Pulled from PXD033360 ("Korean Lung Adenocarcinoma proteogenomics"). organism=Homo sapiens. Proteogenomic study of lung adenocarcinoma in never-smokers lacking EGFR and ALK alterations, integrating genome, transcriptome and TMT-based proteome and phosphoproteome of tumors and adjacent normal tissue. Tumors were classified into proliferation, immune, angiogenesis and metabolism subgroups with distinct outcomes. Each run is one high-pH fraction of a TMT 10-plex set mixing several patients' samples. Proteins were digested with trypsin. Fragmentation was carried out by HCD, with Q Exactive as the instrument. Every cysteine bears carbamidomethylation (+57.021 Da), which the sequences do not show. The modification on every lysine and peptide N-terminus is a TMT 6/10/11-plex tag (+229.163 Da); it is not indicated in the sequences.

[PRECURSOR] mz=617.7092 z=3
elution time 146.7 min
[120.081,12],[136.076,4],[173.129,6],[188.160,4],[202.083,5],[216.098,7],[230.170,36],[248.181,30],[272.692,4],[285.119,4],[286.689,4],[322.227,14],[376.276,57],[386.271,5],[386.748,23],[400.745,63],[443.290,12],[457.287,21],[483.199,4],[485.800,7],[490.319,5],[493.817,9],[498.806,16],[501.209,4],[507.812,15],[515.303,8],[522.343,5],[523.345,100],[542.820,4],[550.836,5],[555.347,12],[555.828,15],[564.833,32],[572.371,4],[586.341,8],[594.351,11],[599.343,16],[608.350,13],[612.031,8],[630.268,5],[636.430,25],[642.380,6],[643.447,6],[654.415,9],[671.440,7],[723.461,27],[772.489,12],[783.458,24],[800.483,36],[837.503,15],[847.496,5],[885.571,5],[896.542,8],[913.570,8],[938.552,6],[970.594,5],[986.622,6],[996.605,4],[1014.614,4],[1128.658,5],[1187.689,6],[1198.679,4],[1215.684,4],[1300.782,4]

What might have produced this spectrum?
* RVSVELTNSLFK	0.99

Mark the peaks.
y2 = 523.345, b5^2 = 400.745, y1 = 376.276, cleaved tag = 230.170, b5 = 800.483, b8^2 = 564.833, y4 = 723.461, y3 = 636.430, b5-17 = 783.458, b6^2 = 457.287, b7-18^2 = 498.806, b9-18^2 = 599.343, b8-18^2 = 555.828, y5 = 837.503, b7^2 = 507.812, b9^2 = 608.350, immonium F = 120.081, a5 = 772.489, b3-17 = 555.347, b4-17 = 654.415, b6 = 913.570, precursor-17^3 = 612.031, b6-17 = 896.542, b4 = 671.440, int TN = 216.098, y6 = 938.552, a4 = 643.447, a9 = 1187.689, a7 = 986.622, a6 = 885.571, b8 = 1128.658, int NS = 202.083, b1 = 386.271, b3^2 = 286.689, b7-18 = 996.605, b3 = 572.371, b7 = 1014.614, b9 = 1215.684

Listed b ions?
b1, b3, b4, b5, b6, b7, b8 and b9.

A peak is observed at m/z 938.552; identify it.
m/z 938.552 is labelled y6, which refers to the last 6 residues (TNSLFK), charge 1+.